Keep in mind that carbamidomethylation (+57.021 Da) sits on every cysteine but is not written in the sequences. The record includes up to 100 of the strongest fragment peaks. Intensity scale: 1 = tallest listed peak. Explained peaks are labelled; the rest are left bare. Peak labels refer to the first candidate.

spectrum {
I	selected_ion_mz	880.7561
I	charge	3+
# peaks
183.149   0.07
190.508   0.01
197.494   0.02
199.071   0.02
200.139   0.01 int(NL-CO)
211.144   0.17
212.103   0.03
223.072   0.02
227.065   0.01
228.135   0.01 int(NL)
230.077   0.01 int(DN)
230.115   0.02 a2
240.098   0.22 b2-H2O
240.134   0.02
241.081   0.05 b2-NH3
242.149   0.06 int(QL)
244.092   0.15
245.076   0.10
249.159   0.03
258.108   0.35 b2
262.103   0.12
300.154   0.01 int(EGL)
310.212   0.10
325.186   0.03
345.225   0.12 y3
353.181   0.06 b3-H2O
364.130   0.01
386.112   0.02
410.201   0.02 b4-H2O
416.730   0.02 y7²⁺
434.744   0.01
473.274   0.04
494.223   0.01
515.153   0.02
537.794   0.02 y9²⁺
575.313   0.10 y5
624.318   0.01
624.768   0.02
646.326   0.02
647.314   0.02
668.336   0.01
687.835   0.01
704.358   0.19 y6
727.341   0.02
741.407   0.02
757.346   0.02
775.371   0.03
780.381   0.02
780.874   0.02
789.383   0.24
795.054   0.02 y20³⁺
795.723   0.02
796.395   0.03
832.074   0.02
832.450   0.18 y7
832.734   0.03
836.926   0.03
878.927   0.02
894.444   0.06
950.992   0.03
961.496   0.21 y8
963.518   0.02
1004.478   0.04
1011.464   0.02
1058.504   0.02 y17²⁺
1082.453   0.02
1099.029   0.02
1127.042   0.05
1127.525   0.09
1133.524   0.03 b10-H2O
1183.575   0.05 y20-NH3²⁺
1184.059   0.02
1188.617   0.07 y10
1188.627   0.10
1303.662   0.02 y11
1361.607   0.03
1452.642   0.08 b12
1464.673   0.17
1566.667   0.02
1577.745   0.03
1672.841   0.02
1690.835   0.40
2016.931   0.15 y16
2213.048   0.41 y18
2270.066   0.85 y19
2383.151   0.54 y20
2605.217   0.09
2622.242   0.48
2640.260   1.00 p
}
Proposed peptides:
1. EQLGPVTQEFWDNLEKETEGLR, carrying a sodium ion in place of a proton (+21.982 Da) at an undetermined site, 90%
Source protein: Apolipoprotein A-I (APOA1, P02647); Taxon: Homo sapiens

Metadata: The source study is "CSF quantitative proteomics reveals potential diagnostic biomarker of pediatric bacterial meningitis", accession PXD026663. The sample was obtained from Homo sapiens. Experimental condition: material: cerebrospinal fluid. Digest: trypsin. Mass spectrometer used: Q Exactive. Peaks come from MaxQuant's processed lists, in which most multiply charged fragments are given as 1+.